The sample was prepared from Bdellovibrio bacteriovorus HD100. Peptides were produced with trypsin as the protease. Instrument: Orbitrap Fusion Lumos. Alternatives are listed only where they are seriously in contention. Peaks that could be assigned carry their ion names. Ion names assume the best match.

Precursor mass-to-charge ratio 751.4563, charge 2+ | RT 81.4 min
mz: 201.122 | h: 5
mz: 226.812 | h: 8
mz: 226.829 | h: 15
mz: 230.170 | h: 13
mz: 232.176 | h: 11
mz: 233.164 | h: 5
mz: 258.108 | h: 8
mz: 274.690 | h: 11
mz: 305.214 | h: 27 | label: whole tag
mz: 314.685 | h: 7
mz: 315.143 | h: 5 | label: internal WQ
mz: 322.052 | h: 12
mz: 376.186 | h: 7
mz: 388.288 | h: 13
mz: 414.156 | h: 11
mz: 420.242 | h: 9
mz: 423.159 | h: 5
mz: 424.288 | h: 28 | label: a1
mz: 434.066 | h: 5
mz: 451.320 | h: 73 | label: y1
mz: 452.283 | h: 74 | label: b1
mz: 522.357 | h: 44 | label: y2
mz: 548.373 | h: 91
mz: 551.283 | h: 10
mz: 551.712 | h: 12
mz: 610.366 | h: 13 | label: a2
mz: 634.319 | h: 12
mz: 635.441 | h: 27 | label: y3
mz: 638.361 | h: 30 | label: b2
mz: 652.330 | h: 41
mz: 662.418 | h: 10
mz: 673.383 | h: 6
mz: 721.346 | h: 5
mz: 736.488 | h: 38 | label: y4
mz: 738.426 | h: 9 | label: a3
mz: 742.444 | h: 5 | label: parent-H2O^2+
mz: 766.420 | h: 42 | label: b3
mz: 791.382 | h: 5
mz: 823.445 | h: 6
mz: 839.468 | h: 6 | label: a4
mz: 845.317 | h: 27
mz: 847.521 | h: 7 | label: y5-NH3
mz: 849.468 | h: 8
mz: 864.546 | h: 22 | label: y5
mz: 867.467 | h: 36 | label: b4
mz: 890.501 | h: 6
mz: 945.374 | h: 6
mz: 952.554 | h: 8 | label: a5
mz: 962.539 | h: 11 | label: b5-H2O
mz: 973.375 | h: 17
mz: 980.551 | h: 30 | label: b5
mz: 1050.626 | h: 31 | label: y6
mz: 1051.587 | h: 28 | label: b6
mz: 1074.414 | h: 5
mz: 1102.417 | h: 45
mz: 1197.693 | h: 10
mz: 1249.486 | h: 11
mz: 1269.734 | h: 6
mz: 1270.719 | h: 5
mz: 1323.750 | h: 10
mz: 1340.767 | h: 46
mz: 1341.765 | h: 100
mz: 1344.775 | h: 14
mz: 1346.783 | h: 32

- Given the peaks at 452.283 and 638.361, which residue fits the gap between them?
  The step is 186.078; tryptophan (W) has residue mass 186.079 and matches it.

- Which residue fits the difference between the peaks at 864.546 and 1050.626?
  The match is tryptophan (W): gap 186.080, residue mass 186.079.

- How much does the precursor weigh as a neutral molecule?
  1500.898 Da = 2 × (m/z − 1.00728).

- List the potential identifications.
  [+304.2071]-FWQTLAK[+304.2071] (confidence 99%)

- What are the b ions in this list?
  b1, b2, b3, b4, b5 and b6.